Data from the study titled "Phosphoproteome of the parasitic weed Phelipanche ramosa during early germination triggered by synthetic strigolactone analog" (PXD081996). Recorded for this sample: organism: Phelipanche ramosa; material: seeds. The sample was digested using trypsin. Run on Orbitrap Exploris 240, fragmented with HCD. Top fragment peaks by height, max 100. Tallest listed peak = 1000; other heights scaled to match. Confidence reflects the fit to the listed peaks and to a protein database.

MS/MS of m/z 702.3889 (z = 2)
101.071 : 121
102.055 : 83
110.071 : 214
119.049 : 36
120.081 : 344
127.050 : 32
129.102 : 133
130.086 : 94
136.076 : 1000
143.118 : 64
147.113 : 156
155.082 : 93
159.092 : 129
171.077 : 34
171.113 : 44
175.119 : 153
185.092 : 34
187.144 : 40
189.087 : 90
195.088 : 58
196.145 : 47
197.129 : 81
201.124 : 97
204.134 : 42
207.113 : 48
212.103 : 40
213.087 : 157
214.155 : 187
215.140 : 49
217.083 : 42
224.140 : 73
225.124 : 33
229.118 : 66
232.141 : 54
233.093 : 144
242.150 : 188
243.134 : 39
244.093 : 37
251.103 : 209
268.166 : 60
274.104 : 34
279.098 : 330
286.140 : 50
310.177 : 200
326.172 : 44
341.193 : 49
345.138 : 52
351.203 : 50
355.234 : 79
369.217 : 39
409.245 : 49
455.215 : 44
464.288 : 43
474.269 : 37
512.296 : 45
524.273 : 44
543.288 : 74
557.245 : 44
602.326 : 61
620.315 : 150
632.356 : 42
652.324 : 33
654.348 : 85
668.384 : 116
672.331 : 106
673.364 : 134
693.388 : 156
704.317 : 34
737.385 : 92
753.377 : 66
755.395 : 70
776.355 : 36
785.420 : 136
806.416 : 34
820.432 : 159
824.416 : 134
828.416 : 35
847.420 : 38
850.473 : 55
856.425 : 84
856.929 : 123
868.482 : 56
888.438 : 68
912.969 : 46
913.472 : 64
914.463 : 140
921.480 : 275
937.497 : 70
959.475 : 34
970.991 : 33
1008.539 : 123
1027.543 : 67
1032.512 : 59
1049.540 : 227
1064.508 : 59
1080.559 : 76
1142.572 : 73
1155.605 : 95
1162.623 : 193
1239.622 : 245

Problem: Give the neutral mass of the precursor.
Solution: 1402.763 Da, calculated as (m/z − 1.00728) × 2.

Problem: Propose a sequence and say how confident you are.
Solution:
1. QLLQTFAQELGR - 99%

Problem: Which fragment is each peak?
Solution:
imm. F	120.081
y(8)	921.480
y(9)	1049.540
y(10)	1162.623
b(2)	242.150
a(2)	214.155
y(7)	820.432
precursor-H2O^2+	693.388
y(1)	175.119
b(7)-NH3	785.420
y(6)	673.364
a(1)	101.071
b(10)-NH3	1155.605
imm. E	102.055
b(3)	355.234
b(2)-H2O	224.140
b(8)-NH3	913.472
y(5)	602.326
y(9)-NH3	1032.512
y(2)	232.141
y(4)	474.269
b(2)-NH3	225.124

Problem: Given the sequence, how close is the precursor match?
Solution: From the calculated m/z, 702.3857, an error of +4.5 ppm follows.

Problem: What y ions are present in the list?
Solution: y1, y2, y4, y5, y6, y7, y8, y9 and y10.

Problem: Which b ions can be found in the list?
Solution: b2 and b3.